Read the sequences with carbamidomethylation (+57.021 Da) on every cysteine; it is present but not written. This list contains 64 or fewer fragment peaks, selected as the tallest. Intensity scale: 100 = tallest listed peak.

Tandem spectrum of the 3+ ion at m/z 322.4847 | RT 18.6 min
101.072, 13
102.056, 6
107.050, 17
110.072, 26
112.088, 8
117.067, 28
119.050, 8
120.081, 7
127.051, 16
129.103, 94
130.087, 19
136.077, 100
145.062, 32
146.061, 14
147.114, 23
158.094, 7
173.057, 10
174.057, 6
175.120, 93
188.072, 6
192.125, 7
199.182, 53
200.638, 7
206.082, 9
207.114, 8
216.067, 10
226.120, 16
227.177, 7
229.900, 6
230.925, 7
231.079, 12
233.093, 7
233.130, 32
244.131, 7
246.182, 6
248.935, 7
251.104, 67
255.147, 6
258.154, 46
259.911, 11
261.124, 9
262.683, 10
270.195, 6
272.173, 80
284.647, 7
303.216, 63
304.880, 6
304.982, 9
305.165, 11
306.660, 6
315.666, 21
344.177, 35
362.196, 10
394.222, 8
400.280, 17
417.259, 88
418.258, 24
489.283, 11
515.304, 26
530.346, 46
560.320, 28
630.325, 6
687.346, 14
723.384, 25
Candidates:
1) DYGDDKPR, 99%
Theoretical neutral mass: 964.4250 Da
Mass error: +7.5 ppm
Matched intensity: 35%
Bonds covered: 6 of 7
From protein: Heparanase (A0A8R1WL61)
Position in protein: 444-451
Neutral mass: 964.432 Da
Assigned peaks:
| m/z | ion |
|---|---|
| 112.09 | imm R-NH3 |
| 136.08 | imm Y |
| 158.09 | y1-NH3 |
| 175.12 | y1 |
| 192.13 | y3-NH3++ |
| 200.64 | y3++ |
| 251.10 | a2 |
| 255.15 | y2-NH3 |
| 258.15 | y4++ |
| 272.17 | y2 |
| 306.66 | y5-H2O++ |
| 315.67 | y5++ |
| 344.18 | y6++ |
| 630.33 | y5 |
| 687.35 | y6 |

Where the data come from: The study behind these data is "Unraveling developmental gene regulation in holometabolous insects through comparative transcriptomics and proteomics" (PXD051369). Sample: Bombyx mori. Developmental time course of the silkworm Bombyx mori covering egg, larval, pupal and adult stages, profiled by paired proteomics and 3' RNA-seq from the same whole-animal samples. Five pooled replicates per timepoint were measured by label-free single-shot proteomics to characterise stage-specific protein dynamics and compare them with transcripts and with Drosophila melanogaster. The sample: material: whole animal; time: egg, freshly laid (white); stage: egg. The proteins had been digested by trypsin. The instrument was Orbitrap Exploris 480, and the fragmentation method was HCD.